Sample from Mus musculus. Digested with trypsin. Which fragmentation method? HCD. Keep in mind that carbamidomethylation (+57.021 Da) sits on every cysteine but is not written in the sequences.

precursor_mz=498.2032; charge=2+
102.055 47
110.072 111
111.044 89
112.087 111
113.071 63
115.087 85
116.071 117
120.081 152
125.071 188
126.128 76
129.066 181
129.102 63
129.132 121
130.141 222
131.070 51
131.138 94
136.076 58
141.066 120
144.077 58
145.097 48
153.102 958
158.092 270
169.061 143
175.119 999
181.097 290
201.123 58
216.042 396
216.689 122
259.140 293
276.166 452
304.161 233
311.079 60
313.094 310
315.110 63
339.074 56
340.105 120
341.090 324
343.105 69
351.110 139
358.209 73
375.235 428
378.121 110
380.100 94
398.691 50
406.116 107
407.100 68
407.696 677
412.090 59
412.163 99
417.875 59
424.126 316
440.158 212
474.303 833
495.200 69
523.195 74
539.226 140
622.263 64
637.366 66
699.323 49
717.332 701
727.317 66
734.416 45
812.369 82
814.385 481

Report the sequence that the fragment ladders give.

Taking the precursor at m/z 498.2032 with its charge of 2+, we get a neutral mass of 994.392 Da.

With water plus a proton (19.018) as the starting point, the y ladder from the C-terminus reads:
y1 175.119: +156.101 = R
y2 276.166: +101.047 = T
y3 375.235: +99.069 = V
y4 474.303: +99.068 = V
y5 717.332: +243.029 = Y(+79.97)
y6 814.385: +97.053 = P
From the final y ion to the whole peptide (MH+): 181.01 = T(+79.97)

T[+79.9663]PY[+79.9663]VVTR matches; calculated mass 994.393 Da.

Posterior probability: 99%
Marked peaks: y1 at 175.119, y4 at 474.303, y5 at 717.332, y6^2 at 407.696, y6 at 814.385, y2 at 276.166, y3 at 375.235, imm Y(ph) at 216.042, internal PY[+79.9663] at 341.090, b3-H3PO4 at 424.126, internal PY[+79.9663]-CO at 313.094, y2-NH3 at 259.140, b2-H3PO4 at 181.097, y1-NH3 at 158.092, internal PY[+79.9663]V at 440.158, internal PY[+79.9663]VV at 539.226, imm R-NH3 at 112.087, b4-H3PO4 at 523.195, y3-NH3 at 358.209, internal Y[+79.9663]V at 343.105, b5-H3PO4 at 622.263, internal Y[+79.9663]V-CO at 315.110, imm Y at 136.076, internal VT at 201.123, y6-H2O^2 at 398.691, y5-H2O at 699.323